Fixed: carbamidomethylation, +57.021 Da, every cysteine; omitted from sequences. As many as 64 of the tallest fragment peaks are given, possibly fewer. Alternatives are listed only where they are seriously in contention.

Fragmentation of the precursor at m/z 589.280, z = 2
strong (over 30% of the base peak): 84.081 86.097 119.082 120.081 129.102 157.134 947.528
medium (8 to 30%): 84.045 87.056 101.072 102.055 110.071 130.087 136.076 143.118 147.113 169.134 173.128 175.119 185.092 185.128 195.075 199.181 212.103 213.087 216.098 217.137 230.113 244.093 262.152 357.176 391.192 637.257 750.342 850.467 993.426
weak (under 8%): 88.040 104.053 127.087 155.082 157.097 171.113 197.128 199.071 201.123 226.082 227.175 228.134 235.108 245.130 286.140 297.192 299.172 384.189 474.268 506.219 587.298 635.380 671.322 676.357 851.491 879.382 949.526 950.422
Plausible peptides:
1) AINELMDESR 0.99
Elemental formula: C47H80N14O19S | Theoretical neutral mass: 1176.5445 Da | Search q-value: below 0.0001 | Source protein: Glycosyltransferase (LOC100790358, I1L932) | Protein positions: 432-441 | Species: Glycine max | Observed mass: 1176.545 Da | Stretches of unproven order: A1-I2
Peak identities: 175.119 (y1) | 262.152 (y2) | 391.192 (y3) | 506.219 (y4) | 637.257 (y5) | 750.342 (y6) | 879.382 (y7) | 993.426 (y8) | 185.128 (b2) | 299.172 (b3) | 157.134 (a2) | 357.176 (int. INE) | 84.045 (E-H2O immonium) | 86.097 (L/I immonium) | 87.056 (N immonium) | 88.040 (D immonium) | 102.055 (E immonium) | 104.053 (M immonium)

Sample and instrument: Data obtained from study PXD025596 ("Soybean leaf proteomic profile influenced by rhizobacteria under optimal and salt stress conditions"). Taxon: Glycine max. Sample details: material: leaf; setting: growth chamber, vermiculite; time: 28 days after planting. Proteolysis: trypsin. Which instrument? Q Exactive HF.